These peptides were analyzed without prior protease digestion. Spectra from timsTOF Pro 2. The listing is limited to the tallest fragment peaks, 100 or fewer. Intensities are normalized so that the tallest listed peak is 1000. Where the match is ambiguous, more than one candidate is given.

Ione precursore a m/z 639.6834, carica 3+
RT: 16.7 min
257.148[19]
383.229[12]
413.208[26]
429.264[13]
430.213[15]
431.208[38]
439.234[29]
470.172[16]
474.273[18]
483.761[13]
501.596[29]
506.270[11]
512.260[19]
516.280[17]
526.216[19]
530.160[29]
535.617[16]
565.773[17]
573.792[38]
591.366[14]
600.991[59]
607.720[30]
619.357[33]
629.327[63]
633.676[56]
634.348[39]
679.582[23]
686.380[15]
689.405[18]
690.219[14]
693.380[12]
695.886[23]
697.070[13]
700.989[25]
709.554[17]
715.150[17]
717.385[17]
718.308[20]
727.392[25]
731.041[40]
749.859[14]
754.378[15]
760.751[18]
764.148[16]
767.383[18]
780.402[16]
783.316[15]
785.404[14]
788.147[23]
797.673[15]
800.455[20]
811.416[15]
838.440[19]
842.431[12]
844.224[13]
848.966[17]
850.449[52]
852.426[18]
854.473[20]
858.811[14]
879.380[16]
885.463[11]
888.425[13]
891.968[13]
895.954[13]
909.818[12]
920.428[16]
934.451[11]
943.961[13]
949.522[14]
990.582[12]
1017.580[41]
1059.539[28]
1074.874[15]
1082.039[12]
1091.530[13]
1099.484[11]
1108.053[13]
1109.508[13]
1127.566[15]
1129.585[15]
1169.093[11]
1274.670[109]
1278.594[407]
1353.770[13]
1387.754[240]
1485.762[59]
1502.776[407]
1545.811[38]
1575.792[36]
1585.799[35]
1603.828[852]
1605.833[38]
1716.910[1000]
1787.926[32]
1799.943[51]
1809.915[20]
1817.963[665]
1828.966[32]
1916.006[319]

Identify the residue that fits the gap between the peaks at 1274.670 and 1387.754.
The peaks are 113.084 apart, matching leucine or isoleucine (L/I) with residue mass 113.084.

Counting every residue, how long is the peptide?
17 residues in total.

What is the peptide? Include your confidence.
* VTLTDLQEAEKTIGRSR, 99%

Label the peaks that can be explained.
431.21 internal TLTD, 512.26 b5-H2O, 629.33 y11-NH3++, 633.68 precursor-H2O+++, 689.41 y6, 800.46 y7-NH3, 850.45 y15-NH3++, 1017.58 y9, 1129.59 y10-NH3, 1274.67 y11, 1387.75 y12, 1485.76 y13-NH3, 1502.78 y13, 1585.80 y14-H2O, 1603.83 y14, 1716.91 y15, 1799.94 y16-H2O, 1817.96 y16

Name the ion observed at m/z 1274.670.
Ion y11 is the peak at m/z 1274.670: the last 11 residues (QEAEKTIGRSR), charge 1+.

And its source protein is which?
Protein phosphatase 1 regulatory subunit 12A (Ppp1r12a, Q10728), residues 700 to 716.

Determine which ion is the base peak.
m/z 1716.910 = y15; the last 15 residues (LTDLQEAEKTIGRSR), charge 1+.